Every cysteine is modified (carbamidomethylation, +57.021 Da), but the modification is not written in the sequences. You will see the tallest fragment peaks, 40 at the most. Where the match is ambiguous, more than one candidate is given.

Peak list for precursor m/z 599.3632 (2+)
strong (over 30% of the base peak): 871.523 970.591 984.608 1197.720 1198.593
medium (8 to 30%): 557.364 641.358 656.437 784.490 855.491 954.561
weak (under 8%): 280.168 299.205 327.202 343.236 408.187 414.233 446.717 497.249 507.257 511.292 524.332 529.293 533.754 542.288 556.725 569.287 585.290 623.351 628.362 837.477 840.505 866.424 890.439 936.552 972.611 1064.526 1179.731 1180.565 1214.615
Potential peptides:
* GGIVSQVK[+86.0368]VPK, probability 90%
PTMs: hydroxyisobutyrylation on K8
Molecular formula: C54H96N14O16
Monoisotopic mass: 1196.7129 Da
Bonds covered: 7 of 10
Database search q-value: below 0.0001
Protein's organism: Mus musculus
Observed mass: 1196.712 Da
Order not shown by the fragments: G1-I3, P10-K11
Assigned peaks:
mz,ion
299.205,a4
327.202,b4
343.236,y3
414.233,b5
529.293,int SQVK[+86.0368]
542.288,b6
557.364,y4
623.351,b7-H2O
641.358,b7
656.437,y5
784.490,y6
837.477,b8-H2O
855.491,b8
871.523,y7
936.552,b9-H2O
954.561,b9
970.591,y8
1197.720,p

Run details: Source organism: Mus musculus. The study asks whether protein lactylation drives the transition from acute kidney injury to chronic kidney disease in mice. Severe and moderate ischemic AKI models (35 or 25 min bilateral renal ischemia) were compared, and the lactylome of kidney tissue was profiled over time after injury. Recorded for this sample: material: kidney. The proteins had been digested by trypsin. The measurements were made on timsTOF Pro. The software merged each recognised isotope cluster into one peak at charge 1.